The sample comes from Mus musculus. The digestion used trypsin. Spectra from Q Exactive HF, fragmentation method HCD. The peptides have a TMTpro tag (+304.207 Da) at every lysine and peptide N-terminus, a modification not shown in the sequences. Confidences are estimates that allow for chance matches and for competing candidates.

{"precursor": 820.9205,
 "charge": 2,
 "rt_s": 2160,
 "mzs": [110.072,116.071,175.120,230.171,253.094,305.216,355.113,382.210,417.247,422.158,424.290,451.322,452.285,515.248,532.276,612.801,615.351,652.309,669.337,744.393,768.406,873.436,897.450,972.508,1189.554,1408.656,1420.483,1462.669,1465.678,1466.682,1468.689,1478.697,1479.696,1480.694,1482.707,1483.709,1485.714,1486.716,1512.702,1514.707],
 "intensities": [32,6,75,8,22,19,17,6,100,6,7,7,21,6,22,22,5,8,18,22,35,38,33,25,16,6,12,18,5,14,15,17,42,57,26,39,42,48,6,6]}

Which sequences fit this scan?
FYEEVHDLER - 0.99

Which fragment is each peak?
* 175.120 = y1
* 417.247 = y3
* 532.276 = y4
* 669.337 = y5
* 768.406 = y6
* 897.450 = y7
* 1189.554 = y9
* 452.285 = b1
* 615.351 = b2
* 744.393 = b3
* 873.436 = b4
* 972.508 = b5
* 612.801 = b7^2
* 515.248 = y4-NH3
* 652.309 = y5-NH3
* 424.290 = a1
* 253.094 = internal HD
* 422.158 = internal YEE
* 110.072 = imm(H)
* 305.216 = whole tag

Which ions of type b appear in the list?
b1, b2, b3, b4, b5 and b7.

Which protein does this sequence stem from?
Nucleosome assembly protein 1-like 4 (Nap1l4, Q78ZA7), residues 84 to 93; it is shared, with other genes numbering 1.

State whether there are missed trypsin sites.
No, none.

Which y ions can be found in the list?
y1, y3, y4, y5, y6, y7 and y9.